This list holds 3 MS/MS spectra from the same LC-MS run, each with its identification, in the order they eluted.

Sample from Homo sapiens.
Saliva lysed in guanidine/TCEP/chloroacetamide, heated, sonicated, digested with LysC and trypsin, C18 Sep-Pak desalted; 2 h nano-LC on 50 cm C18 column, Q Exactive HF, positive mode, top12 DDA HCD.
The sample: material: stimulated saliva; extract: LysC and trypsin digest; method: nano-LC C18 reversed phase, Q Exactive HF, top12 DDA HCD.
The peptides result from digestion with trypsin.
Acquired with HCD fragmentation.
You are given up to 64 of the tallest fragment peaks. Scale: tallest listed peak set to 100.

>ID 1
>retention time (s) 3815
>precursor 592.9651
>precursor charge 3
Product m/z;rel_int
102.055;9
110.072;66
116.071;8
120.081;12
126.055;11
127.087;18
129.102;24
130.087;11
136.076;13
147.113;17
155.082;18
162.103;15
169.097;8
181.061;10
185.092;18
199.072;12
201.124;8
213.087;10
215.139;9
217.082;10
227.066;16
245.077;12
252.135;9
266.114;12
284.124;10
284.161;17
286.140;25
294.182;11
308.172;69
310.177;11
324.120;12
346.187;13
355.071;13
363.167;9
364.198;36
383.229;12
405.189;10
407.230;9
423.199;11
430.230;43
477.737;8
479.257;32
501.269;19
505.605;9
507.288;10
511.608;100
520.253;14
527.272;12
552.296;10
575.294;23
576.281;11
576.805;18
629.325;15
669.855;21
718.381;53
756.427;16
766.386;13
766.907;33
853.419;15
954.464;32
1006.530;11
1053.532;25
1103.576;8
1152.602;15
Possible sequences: {"Q[Deamidated]DPPSVVVTSHQAPGEK": "secure, 99%"}
Monoisotopic mass: 1775.8690 Da; Organism: Homo sapiens; Precursor neutral mass: 1775.873 Da
Interpreted peaks:
| m/z | ion |
|---|---|
| 102.055 | a1+ |
| 110.072 | imm(H) |
| 129.102 | y1-H2O+ |
| 130.087 | y1-NH3+ |
| 147.113 | y1+ |
| 217.082 | a2+ |
| 227.066 | b2-H2O+ |
| 245.077 | b2+ |
| 266.114 | int PGE-H2O |
| 284.124 | int PGE |
| 284.161 | int PSV |
| 324.120 | b3-H2O+ |
| 383.229 | int PSVV |
| 430.230 | y4+ |
| 477.737 | y9++ |
| 479.257 | y14+++ |
| 501.269 | y5+ |
| 511.608 | y15+++ |
| 527.272 | y10++ |
| 576.805 | y11++ |
| 629.325 | y6+ |
| 669.855 | y13++ |
| 718.381 | y14++ |
| 766.386 | y7+ |
| 766.907 | y15++ |
| 853.419 | y8+ |
| 954.464 | y9+ |
| 1053.532 | y10+ |
| 1152.602 | y11+ |

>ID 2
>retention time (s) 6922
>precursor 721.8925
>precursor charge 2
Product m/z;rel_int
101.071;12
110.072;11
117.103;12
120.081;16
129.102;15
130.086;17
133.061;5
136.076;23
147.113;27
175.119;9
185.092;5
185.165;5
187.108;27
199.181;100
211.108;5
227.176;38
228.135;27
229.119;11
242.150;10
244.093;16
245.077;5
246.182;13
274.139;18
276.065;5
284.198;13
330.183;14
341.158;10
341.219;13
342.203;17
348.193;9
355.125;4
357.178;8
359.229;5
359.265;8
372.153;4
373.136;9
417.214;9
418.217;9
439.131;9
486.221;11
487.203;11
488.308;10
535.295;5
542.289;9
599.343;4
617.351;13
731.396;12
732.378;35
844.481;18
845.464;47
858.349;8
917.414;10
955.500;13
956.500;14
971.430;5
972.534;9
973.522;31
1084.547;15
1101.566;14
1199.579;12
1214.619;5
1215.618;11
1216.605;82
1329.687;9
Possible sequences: {"LLDQQLDQ[Deamidated]ELVK": "secure, 99%"}
Monoisotopic mass: 1441.7664 Da; Organism: Homo sapiens; Precursor neutral mass: 1441.770 Da
Interpreted peaks:
| m/z | ion |
|---|---|
| 101.071 | imm(Q) |
| 129.102 | y1-H2O+ |
| 130.086 | y1-NH3+ |
| 147.113 | y1+ |
| 199.181 | a2+ |
| 227.176 | b2+ |
| 229.119 | int LD |
| 242.150 | int QL |
| 244.093 | int DQ |
| 245.077 | int DQ[Deamidated] |
| 246.182 | y2+ |
| 342.203 | b3+ |
| 357.178 | int LDQ |
| 359.265 | y3+ |
| 372.153 | int DQQ |
| 486.221 | int QLDQ[Deamidated] |
| 487.203 | int LDQ[Deamidated]E |
| 488.308 | y4+ |
| 542.289 | y9-H2O++ |
| 599.343 | y5-H2O+ |
| 617.351 | y5+ |
| 732.378 | y6+ |
| 845.464 | y7+ |
| 956.500 | y8-NH3+ |
| 973.522 | y8+ |
| 1084.547 | y9-NH3+ |
| 1199.579 | y10-NH3+ |
| 1216.605 | y10+ |
| 1329.687 | y11+ |

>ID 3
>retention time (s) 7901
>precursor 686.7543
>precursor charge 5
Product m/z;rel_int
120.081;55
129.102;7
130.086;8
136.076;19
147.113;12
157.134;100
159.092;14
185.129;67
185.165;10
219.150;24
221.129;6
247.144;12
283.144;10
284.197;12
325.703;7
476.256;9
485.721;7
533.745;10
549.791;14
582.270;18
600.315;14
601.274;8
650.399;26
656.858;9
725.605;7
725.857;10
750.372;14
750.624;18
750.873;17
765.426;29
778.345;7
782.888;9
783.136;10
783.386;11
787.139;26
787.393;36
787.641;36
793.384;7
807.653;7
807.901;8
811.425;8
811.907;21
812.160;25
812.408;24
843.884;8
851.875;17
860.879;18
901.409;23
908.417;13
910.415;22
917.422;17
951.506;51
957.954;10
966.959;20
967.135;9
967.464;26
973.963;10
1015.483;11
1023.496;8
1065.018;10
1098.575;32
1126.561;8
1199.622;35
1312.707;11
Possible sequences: {"ALVFVDNHDNQRGHGAGGASILTFWDARLYK picked at isotope +1": "probable, 85%", "something else": "outside chance, 15%"}
Monoisotopic mass: 3427.7174 Da; Precursor neutral mass: 3428.735 Da (M+1 peak)
Interpreted peaks:
| m/z | ion |
|---|---|
| 120.081 | imm(F) |
| 129.102 | y1-H2O+ |
| 130.086 | y1-NH3+ |
| 136.076 | imm(Y) |
| 147.113 | y1+ |
| 157.134 | a2+ |
| 159.092 | imm(W) |
| 185.129 | b2+ |
| 219.150 | int VF-CO |
| 247.144 | int VF |
| 284.197 | b3+ |
| 325.703 | y5++ |
| 476.256 | y7++ |
| 549.791 | y8++ |
| 600.315 | y9++ |
| 650.399 | y5+ |
| 656.858 | y10++ |
| 765.426 | y6+ |
| 793.384 | b14-H2O++ |
| 951.506 | y7+ |
| 967.135 | y26+++ |
| 967.464 | y26+++ isotope |
| 1098.575 | y8+ |
| 1199.622 | y9+ |
| 1312.707 | y10+ |